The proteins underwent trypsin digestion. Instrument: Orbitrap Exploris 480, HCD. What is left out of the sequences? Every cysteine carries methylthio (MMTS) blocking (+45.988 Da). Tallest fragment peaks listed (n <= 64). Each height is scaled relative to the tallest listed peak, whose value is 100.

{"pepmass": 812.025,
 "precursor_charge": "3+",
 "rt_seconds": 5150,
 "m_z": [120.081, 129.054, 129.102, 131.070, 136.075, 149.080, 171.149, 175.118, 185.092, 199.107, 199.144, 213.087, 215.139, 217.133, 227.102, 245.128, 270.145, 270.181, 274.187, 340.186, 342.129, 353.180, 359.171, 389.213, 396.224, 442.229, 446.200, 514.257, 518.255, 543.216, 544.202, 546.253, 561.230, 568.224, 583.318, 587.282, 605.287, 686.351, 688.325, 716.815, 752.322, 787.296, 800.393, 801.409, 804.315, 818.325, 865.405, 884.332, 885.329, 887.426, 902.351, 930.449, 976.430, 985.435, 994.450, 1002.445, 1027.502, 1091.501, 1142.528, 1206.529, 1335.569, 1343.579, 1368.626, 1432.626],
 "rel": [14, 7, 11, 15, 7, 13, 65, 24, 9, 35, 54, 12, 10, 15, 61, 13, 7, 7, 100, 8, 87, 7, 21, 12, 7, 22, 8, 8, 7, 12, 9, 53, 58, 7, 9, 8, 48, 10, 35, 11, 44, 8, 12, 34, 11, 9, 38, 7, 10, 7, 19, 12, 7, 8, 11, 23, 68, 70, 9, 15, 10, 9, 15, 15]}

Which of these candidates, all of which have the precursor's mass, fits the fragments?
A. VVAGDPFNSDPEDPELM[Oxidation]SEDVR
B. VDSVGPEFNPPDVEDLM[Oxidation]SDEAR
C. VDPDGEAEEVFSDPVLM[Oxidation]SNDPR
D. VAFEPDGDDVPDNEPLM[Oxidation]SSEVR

Option A. The b and y ions that match come to 22 for A, 1 for B, 1 for C and 3 for D.

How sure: high
Ions assigned: 120.081 [Imm-F], 171.149 [a2], 175.118 [y1], 185.092 [internal-DP-28], 199.107 [internal-PE-28], 199.144 [b2], 213.087 [internal-DP], 217.133 [internal-PF-28], 227.102 [internal-PE], 245.128 [internal-PF], 270.181 [b3], 274.187 [y2], 340.186 [internal-PEL], 342.129 [internal-DPE], 359.171 [internal-PFN], 389.213 [y3], 442.229 [b5], 446.200 [internal-PFNS], 514.257 [y9-64^2], 518.255 [y4], 546.253 [y9^2], 561.230 [internal-PFNSD], 568.224 [internal-PEDPE], 587.282 [y5-18], 605.287 [y5], 686.351 [b7], 688.325 [y6-64], 716.815 [y12^2], 752.322 [y6], 800.393 [b8], 801.409 [y7-64], 865.405 [y7], 887.426 [b9], 930.449 [y8-64], 976.430 [y8-18], 994.450 [y8], 1002.445 [b10], 1027.502 [y9-64], 1091.501 [y9], 1142.528 [y10-64], 1206.529 [y10], 1335.569 [y11], 1343.579 [b13], 1368.626 [y12-64], 1432.626 [y12]